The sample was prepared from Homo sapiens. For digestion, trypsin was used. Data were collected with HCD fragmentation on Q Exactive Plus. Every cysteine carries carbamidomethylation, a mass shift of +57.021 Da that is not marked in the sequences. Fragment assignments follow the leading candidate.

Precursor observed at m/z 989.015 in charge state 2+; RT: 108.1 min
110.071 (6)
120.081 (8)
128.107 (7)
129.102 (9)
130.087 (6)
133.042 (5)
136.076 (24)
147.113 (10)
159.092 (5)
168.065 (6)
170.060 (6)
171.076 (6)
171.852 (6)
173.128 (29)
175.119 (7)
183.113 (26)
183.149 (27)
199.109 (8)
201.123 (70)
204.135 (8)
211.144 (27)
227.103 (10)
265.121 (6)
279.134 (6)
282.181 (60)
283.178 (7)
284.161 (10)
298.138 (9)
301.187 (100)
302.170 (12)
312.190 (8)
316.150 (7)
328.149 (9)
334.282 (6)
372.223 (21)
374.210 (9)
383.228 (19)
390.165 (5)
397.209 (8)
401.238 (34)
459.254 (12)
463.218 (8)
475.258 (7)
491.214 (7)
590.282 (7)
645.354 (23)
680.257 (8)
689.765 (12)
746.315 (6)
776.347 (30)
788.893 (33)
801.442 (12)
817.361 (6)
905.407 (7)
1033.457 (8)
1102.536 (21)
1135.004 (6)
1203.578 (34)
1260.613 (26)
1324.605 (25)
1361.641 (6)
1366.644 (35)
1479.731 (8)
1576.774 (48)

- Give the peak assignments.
  147.113 [y1+ +K], 204.135 [y2+ +G], 301.187 [y3+ +P], 372.223 [y4+ +A], 459.254 [y5+ +S], 645.354 [y7+ +SV], 801.442 [y9+ +GV], 1102.536 [y12+ +DGE], 1203.578 [y13+ +T], 1366.644 [y14+ +Y], 1479.731 [y15+ +I], 1576.774 [y16+ +P], 788.893 [y16++], 201.123 [b2+ +VT], 401.238 [b4+ +VT], 129.102 [y1-H2O+], 130.087 [y1-NH3+], 284.161 [y3-NH3+], 183.113 [b2-H2O+], 282.181 [b3-H2O+], 383.228 [b4-H2O+], 173.128 [a2+], 183.149 [internal PI-CO], 199.109 [internal TP], 211.144 [internal PI], 302.170 [internal TVT], 312.190 [internal TPI], 590.282 [internal PIYTD], 136.076 [immonium Y]

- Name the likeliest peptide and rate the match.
  VTVTPIYTDGEGVSVSAPGK (confident, 99%)